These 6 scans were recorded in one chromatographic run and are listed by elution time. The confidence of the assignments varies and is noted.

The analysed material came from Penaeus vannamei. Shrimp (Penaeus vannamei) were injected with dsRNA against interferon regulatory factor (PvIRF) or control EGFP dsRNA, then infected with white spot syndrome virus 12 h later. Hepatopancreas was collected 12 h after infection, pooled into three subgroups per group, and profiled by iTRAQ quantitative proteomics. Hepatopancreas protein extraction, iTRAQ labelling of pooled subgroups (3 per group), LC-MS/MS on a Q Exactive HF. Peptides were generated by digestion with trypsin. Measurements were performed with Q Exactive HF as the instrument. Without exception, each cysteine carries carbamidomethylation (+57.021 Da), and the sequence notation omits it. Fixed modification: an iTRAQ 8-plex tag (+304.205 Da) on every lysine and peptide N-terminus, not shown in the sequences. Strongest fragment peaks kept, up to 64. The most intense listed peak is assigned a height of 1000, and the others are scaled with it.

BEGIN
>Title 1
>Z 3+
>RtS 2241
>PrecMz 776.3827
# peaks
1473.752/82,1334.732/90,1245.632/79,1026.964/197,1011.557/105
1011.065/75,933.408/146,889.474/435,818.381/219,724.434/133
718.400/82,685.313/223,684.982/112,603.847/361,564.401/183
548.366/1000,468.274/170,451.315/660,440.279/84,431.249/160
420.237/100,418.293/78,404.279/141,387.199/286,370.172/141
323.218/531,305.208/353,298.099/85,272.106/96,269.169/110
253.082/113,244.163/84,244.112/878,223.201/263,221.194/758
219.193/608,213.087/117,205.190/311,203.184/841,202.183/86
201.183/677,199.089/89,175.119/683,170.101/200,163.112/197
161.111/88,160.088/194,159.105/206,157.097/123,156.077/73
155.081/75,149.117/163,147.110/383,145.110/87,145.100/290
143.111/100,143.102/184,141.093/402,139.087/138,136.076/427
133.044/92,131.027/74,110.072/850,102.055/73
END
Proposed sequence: YFTMTSDGEEHCLK with an M+1 precursor
Probability: 0.70
Also possible: none
Observed mass: 2326.126 Da (M+1 peak)
Peak identities:
- immonium H, 110.072
- y1+, 451.315
- immonium Y, 136.076
- y2+, 564.401
- b1+, 468.274
- y4++, 431.249
- y3+, 724.434
- immonium C(cam), 133.044
- a1+, 440.279
- immonium E, 102.055

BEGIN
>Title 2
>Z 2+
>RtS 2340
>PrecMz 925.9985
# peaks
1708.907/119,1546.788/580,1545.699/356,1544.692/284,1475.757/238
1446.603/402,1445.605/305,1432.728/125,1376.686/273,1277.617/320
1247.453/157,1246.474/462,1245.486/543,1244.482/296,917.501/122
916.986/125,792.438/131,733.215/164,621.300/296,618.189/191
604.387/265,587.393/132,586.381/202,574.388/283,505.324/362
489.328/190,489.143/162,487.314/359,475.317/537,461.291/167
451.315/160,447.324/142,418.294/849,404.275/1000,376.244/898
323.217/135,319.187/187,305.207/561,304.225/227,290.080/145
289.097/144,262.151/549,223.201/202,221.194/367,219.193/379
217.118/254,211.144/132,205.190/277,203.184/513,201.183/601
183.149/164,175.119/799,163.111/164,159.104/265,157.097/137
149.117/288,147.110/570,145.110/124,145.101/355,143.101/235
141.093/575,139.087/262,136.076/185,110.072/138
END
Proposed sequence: AVVSQELAQPSFDR
Probability: 0.80
Also possible: none
Observed mass: 1849.982 Da
Peak identities:
- y1+, 175.119
- b2+, 475.317
- y11+, 1277.617
- y5+, 621.300
- b3+, 574.388
- y12+, 1376.686
- y13+, 1475.757
- a2+, 447.324
- prec-H2O++, 916.986

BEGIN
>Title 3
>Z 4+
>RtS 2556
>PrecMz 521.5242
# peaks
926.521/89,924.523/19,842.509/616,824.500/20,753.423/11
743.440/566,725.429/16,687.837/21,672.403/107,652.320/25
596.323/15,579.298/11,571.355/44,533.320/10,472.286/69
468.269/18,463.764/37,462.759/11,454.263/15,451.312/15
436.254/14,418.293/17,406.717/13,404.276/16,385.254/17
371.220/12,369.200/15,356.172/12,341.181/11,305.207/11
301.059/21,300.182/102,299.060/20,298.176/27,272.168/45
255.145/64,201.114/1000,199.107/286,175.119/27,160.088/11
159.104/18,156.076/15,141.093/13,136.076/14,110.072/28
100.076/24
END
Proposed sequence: VEWFHN[+0.9840]GQALQVGHR
Probability: 0.80
Also possible: none
Observed mass: 2082.068 Da
Peak identities:
- immonium H, 110.072
- y1+, 175.119
- b8++, 652.320
- b9++, 687.837
- y4+, 468.269
- b1+, 404.276
- y3+, 369.200
- y5+, 596.323
- y5-NH3+, 579.298
- b2+, 533.320

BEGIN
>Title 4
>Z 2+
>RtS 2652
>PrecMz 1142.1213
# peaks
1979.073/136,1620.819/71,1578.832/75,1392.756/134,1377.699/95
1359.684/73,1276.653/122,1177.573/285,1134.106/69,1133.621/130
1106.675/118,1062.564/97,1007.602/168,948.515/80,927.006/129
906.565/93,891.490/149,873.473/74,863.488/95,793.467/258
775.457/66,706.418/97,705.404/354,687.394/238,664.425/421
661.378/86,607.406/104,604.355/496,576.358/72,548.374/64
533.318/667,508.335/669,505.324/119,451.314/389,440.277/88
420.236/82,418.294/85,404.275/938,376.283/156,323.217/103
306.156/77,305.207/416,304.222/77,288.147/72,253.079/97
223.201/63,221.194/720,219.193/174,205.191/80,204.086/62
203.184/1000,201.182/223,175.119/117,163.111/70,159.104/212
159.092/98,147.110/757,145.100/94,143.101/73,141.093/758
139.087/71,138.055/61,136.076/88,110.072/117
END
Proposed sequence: unassigned
Observed mass: 2282.228 Da

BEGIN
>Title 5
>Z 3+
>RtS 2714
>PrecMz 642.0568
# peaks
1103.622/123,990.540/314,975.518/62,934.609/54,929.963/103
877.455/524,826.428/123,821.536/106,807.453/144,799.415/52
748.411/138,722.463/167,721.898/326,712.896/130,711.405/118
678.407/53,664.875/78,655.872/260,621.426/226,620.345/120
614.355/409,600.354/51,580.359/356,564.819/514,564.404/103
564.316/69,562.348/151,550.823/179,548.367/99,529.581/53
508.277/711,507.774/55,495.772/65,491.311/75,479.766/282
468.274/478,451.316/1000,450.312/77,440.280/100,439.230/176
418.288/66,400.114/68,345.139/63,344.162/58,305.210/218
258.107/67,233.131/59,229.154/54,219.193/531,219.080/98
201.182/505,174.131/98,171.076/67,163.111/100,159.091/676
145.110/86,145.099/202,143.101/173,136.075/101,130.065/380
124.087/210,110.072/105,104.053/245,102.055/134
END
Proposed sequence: SVEQEILVTGIK
Probability: 0.99
Also possible: none
Elemental formula: C72[13C]14H150N20[15N]2O26; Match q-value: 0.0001; Observed mass: 1923.149 Da; Peptide ends: one end was not made by the enzyme
Peak identities:
- y1+, 451.316
- b5+, 877.455
- y8-NH3++, 580.359
- b6+, 990.540
- y3+, 621.426
- intact tag, 305.210
- y4+, 722.463
- b4+, 748.411
- immonium E, 102.055
- b7+, 1103.622
- b3+, 620.345
- y5+, 821.536
- y2+, 564.404
- b2+, 491.311
- y6+, 934.609

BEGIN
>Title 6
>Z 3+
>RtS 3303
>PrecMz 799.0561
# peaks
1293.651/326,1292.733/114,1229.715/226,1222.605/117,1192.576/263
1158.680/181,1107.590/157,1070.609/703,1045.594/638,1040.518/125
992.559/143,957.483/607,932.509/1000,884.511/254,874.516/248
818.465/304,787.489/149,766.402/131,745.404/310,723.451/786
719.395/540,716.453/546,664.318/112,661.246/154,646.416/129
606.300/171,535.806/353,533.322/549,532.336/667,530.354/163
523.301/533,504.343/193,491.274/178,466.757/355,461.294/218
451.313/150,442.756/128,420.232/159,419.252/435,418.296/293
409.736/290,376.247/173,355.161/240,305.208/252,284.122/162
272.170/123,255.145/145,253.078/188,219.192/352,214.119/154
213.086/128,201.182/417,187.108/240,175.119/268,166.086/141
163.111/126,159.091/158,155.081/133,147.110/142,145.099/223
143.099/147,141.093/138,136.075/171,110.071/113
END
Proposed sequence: NLPW[+31.9898]ETDVM[+15.9949]PDLFFYR
Probability: 0.35
Also possible: none
Observed mass: 2394.146 Da
Peak identities:
- b2+, 532.336
- y7+, 957.483
- b1+, 419.252
- y5+, 745.404
- y1+, 175.119
- b7+, 1192.576
- a2+, 504.343
- immonium Y, 136.075
- immonium W, 159.091
- y8-CH4SO+, 1040.518